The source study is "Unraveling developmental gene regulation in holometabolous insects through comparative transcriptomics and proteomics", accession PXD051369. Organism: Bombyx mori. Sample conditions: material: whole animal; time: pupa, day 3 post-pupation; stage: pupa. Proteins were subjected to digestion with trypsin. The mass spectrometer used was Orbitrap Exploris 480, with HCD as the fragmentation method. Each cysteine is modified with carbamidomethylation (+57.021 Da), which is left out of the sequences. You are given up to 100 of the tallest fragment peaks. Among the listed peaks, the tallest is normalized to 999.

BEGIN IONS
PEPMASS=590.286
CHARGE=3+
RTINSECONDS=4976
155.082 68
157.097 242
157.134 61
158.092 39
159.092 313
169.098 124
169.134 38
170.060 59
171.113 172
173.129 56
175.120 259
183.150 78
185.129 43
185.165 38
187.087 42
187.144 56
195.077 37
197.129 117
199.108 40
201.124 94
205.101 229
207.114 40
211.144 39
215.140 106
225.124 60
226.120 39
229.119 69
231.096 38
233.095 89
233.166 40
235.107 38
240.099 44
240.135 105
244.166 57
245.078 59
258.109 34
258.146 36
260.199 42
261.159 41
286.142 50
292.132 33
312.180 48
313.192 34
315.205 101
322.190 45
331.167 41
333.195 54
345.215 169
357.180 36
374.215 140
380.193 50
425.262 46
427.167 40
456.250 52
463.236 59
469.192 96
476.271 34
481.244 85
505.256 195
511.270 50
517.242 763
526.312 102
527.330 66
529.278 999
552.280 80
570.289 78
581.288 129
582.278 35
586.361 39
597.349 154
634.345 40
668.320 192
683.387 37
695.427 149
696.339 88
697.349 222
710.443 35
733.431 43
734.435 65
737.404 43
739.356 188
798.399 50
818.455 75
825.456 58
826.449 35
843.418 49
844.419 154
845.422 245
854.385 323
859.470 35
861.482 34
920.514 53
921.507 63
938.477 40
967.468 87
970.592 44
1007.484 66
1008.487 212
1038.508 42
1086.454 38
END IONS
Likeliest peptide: TMPAAGTTAIDAYMAQR (0.99)
Modified residues: none
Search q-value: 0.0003
Neutral mass: 1767.836 Da
Annotated peaks:
y1 175.120
y3 374.215
y4 505.256
y5 668.320
y6 739.356
y7 854.385
y8 967.468
y9 1038.508
b2 233.095
y1-NH3 158.092
a2 205.101